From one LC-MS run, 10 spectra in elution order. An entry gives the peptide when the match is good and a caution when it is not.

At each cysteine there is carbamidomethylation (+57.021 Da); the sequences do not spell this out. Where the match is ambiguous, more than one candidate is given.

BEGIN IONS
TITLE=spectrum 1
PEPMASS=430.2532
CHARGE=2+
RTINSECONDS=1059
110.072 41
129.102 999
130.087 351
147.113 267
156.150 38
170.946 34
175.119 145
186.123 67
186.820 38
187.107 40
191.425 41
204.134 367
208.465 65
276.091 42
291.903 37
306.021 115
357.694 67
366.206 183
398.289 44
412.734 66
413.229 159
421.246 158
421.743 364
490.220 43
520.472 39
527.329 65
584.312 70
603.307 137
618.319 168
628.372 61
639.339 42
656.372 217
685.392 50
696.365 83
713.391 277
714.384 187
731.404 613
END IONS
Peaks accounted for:
147.113: y1
204.134: y2
618.319: y5
731.404: y6
366.206: y6++
398.289: b3
527.329: b4
656.372: b5
713.391: b6
129.102: y1-H2O
130.087: y1-NH3
186.123: y2-H2O
187.107: y2-NH3
714.384: y6-NH3
357.694: y6-NH3++
696.365: b6-NH3
421.246: p-H2O++
421.743: p-NH3++
Leading candidate: KLREEGK 0.99
Cleavages seen: 6 of 6 | Protein: GMP synthase [glutamine-hydrolyzing] (GMPS, P49915) | Protein's organism: Homo sapiens | Measured neutral mass: 858.492 Da | Order not fixed by the main ion series: none

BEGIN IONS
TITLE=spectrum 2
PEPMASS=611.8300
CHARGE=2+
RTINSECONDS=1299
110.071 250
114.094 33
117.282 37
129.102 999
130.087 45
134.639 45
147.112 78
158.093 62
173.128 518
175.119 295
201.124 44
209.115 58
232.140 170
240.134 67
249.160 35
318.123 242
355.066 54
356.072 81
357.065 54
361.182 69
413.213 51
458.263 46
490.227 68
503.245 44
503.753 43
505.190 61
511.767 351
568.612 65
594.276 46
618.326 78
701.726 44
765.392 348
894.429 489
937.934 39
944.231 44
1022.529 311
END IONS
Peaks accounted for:
175.119: y1
232.140: y2
361.182: y3
490.227: y4
618.326: y5
765.392: y6
894.429: y7
1022.529: y8
511.767: y8++
201.124: b2
458.263: b4
158.093: y1-NH3
173.128: a2
Leading candidate: TVKEFKEEGR 0.90
Cleavages seen: 8 of 9 | Protein: Coiled-coil domain-containing protein 93 (CCDC93, Q567U6) | Protein's organism: Homo sapiens | Measured neutral mass: 1221.645 Da | Order not fixed by the main ion series: T1-V2

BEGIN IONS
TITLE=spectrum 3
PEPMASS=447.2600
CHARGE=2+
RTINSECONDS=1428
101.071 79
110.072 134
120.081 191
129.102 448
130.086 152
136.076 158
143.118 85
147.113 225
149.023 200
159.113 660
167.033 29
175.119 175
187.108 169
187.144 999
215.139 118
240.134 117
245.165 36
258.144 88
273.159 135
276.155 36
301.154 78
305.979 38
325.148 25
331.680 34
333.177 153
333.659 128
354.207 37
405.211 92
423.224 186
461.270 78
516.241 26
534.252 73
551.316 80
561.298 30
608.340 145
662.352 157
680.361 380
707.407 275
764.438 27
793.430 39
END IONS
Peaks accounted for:
147.113: y1
276.155: y2
333.177: y3
461.270: y4
608.340: y5
707.407: y6
354.207: y6++
187.108: b2
129.102: y1-H2O
130.086: y1-NH3
258.144: y2-H2O
159.113: a2
120.081: imm(F)
Leading candidate: SVVFKGEK 0.99
Cleavages seen: 6 of 7 | Protein: Nephronectin (NPNT, Q6UXI9) | Protein's organism: Homo sapiens | Measured neutral mass: 892.505 Da | Order not fixed by the main ion series: S1-V2

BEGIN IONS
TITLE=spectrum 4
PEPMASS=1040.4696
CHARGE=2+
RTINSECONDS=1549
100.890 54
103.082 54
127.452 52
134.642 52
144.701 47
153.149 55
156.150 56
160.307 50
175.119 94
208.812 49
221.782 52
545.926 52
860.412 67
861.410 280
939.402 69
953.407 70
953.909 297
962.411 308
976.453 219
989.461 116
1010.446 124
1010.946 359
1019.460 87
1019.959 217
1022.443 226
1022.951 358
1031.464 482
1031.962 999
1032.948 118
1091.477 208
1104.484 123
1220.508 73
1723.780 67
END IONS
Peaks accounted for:
175.119: y1
860.412: y7
989.461: y8
1104.484: y9
861.410: b7
976.453: b8
1091.477: b9
1220.508: b10
953.407: b16++
939.402: y15-H2O++
1031.464: p-H2O++
1031.962: p-NH3++
Leading candidate: IAYQRNDDDEEEAARER 0.90
Cleavages seen: 5 of 16 | Protein: Caldesmon (CALD1, Q05682) | Protein's organism: Homo sapiens | Measured neutral mass: 2078.925 Da | Order not fixed by the main ion series: I1-D7, E11-E16

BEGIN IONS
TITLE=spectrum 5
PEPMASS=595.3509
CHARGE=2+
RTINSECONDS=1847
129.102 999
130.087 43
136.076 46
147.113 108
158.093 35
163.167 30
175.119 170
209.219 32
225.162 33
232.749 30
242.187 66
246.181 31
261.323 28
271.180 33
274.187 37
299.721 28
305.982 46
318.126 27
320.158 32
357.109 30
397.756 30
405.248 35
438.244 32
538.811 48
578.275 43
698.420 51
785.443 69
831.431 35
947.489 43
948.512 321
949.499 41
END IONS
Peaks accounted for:
147.113: y1
246.181: y2
698.420: y7
785.443: y8
948.512: y9
538.811: y10++
242.187: b2
405.248: b3
831.431: b8
129.102: y1-H2O
130.087: y1-NH3
225.162: b2-NH3
136.076: imm(Y)
Leading candidate: IKYSGGPQIVK 0.99
Cleavages seen: 7 of 10 | Protein: Serine/threonine-protein phosphatase 2A 56 kDa regulatory subunit delta isoform (PPP2R5D, Q14738) | Protein's organism: Homo sapiens | Measured neutral mass: 1188.687 Da | Order not fixed by the main ion series: G5-Q8

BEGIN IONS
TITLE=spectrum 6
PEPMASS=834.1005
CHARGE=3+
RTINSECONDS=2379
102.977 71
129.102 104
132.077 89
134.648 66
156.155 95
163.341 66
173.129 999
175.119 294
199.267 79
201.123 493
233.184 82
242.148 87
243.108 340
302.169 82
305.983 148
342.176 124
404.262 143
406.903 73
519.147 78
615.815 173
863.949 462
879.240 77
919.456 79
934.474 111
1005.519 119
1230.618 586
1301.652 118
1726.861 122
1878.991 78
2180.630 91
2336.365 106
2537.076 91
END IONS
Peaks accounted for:
175.119: y1
404.262: y3
934.474: y8
1005.519: y9
1230.618: y11
615.815: y11++
1301.652: y12
1726.861: y16
863.949: y16++
201.123: b2
302.169: b3
919.456: y17-NH3++
173.129: a2
242.148: int. IQ
Leading candidate: TVTSGSIQPVTQAPQAGQMVDTKR 0.90
Cleavages seen: 9 of 23 | Protein: Rab11 family-interacting protein 5 (RAB11FIP5, Q9BXF6) | Protein's organism: Homo sapiens | Measured neutral mass: 2499.280 Da | Order not fixed by the main ion series: T1-V2, S4-Q8, P9-Q12, P14-Q15, G17-D21, T22-K23

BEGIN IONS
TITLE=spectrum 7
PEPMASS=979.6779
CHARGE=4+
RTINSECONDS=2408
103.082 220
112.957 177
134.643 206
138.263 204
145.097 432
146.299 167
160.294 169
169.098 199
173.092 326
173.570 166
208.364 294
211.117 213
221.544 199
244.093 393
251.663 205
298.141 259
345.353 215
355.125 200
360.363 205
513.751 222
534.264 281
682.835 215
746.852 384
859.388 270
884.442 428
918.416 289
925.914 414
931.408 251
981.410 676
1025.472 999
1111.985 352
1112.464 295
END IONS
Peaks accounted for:
682.835: y13++
746.852: y15++
925.914: y18++
1111.985: y21++
173.092: b2
1025.472: b10
859.388: y17-H2O++
981.410: y19-NH3++
145.097: a2
169.098: int. PA
244.093: int. EN
298.141: int. AEP
534.264: int. PHVAE
Leading candidate: TAMSTPHVAEPAENEQDEQDENGAEASADLRADAM[Oxidation]AK 0.60
Measured neutral mass: 3914.682 Da

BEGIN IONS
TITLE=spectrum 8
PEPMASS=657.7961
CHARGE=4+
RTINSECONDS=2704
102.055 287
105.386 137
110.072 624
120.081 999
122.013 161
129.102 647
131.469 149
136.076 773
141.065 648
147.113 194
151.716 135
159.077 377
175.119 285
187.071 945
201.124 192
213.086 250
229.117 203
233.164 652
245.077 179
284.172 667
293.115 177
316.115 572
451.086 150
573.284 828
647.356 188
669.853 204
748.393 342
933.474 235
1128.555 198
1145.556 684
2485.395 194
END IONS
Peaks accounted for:
147.113: y1
284.172: y2
647.356: y5
748.393: y6
933.474: y8
1145.556: y10
573.284: y10++
187.071: b2
316.115: b3
129.102: y1-H2O
159.077: a2
201.124: int. ID-CO
213.086: int. PD
229.117: int. ID
245.077: int. DE
102.055: imm(E)
110.072: imm(H)
136.076: imm(Y)
Leading candidate: ADEMYDKCIDLEPDNATTYVHK 0.90
Cleavages seen: 8 of 21 | Protein: Mitochondrial import receptor subunit TOM70 (TOMM70, O94826) | Protein's organism: Homo sapiens | Measured neutral mass: 2627.155 Da | Order not fixed by the main ion series: A1-D2, M4-E12, P13-D14, N15-A16, T18-V20

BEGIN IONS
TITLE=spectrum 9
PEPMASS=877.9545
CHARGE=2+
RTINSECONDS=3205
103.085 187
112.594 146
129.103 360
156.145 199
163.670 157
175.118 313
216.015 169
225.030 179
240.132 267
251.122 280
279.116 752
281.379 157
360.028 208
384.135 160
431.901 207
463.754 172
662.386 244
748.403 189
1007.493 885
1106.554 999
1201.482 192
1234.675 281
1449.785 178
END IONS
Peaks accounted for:
175.118: y1
662.386: y6
1007.493: y9
1106.554: y10
1234.675: y11
279.116: b2
748.403: b6
251.122: a2
Leading candidate: FMLEKVTEDTSSVLR 0.90
Cleavages seen: 6 of 14 | Protein: Propionyl-CoA carboxylase alpha chain, mitochondrial (PCCA, P05165) | Protein's organism: Homo sapiens | Measured neutral mass: 1753.894 Da | Order not fixed by the main ion series: F1-M2, L3-E4, T7-D9, T10-L14

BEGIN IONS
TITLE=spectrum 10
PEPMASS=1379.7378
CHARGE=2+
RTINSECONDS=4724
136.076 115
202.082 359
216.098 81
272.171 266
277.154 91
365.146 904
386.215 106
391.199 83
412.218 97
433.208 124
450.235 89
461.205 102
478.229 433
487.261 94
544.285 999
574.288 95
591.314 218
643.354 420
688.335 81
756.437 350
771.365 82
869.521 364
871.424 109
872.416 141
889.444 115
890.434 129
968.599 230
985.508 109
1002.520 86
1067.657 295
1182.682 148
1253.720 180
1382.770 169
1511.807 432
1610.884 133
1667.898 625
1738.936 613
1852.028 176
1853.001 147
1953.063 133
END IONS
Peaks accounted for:
272.171: y2
386.215: y3
487.261: y4
544.285: y5
643.354: y6
756.437: y7
869.521: y8
1067.657: y10
1182.682: y11
1253.720: y12
1382.770: y13
1511.807: y14
1610.884: y15
1667.898: y16
1738.936: y17
1852.028: y18
1953.063: y19
202.082: b2
365.146: b3
478.229: b4
591.314: b5
461.205: b4-NH3
574.288: b5-NH3
688.335: b6-NH3
889.444: b8-H2O
890.434: b8-NH3
1002.520: b9-H2O
450.235: a4
216.098: int. NT
277.154: int. YL
391.199: int. NYL
136.076: imm(Y)
Leading candidate: SNYLLNTTIAGVEEADVVLLVGTNPR 0.99
Cleavages seen: 21 of 25 | Protein: NADH-ubiquinone oxidoreductase 75 kDa subunit, mitochondrial (NDUFS1, P28331) | Protein's organism: Homo sapiens | Measured neutral mass: 2757.461 Da | Order not fixed by the main ion series: S1-N2, N6-T7, P25-R26

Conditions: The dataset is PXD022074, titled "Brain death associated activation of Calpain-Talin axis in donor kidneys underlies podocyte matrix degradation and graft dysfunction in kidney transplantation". The biological source of the sample is Homo sapiens. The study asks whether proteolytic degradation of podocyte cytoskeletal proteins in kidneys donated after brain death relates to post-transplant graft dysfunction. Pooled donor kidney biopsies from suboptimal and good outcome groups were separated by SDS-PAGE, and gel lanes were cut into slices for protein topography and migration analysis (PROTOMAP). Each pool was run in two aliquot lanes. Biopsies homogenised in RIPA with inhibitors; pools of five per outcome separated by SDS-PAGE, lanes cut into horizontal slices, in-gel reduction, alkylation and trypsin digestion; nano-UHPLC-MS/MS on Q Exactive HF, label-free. The sample: run type: fraction series; material: kidney cortex biopsy, pooled; fraction: gel slice 10. Proteins were proteolysed with trypsin. Recorded on Q Exactive HF.